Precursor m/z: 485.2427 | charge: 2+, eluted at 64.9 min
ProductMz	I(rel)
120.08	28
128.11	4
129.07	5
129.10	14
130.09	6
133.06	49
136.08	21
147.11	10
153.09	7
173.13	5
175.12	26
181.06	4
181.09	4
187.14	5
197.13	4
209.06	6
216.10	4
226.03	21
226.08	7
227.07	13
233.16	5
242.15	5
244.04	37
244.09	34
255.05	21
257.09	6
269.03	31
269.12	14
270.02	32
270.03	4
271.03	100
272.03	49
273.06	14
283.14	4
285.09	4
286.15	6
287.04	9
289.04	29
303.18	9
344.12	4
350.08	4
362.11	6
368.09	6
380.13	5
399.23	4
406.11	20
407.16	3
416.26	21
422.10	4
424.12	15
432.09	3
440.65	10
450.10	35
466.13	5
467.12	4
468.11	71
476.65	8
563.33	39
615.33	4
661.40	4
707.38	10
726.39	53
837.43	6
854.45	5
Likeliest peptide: DQYFLQR
Posterior probability: 99%
Modified residues: none
Elemental formula: C44H64N12O13
Calculated monoisotopic mass: 968.4716 Da
Error: -0.8 ppm
Protein match: Serine/threonine-protein kinase 10 (STK10, O94804)
Location: 764-770
Protein's organism: Homo sapiens
Matched peaks: 120.08 -> imm F; 136.08 -> imm Y; 175.12 -> y_1; 216.10 -> a_2; 226.08 -> b_2-H2O; 227.07 -> b_2-NH3; 244.09 -> b_2; 286.15 -> y_2-NH3; 303.18 -> y_2; 399.23 -> y_3-NH3; 407.16 -> b_3; 416.26 -> y_3; 563.33 -> y_4; 726.39 -> y_5; 837.43 -> y_6-NH3; 854.45 -> y_6

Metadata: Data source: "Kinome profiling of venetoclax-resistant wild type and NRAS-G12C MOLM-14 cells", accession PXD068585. In terms of species, the sample is from Homo sapiens. The study asks how acute myeloid leukemia cells become resistant to venetoclax and gilteritinib, with RAS pathway stimulation as the suspected cause. Kinome profiling by multiplexed kinase inhibitor bead enrichment compared MOLM-14 cells with wild type or G12C-mutant NRAS, either treatment-naive or venetoclax resistant. Recorded for this sample: strain: MOLM-14; material: cells; genotype: NRAS G12C; extract: multiplexed kinase inhibitor bead enrichment. enzyme=trypsin. Instrument: Q Exactive HF, HCD.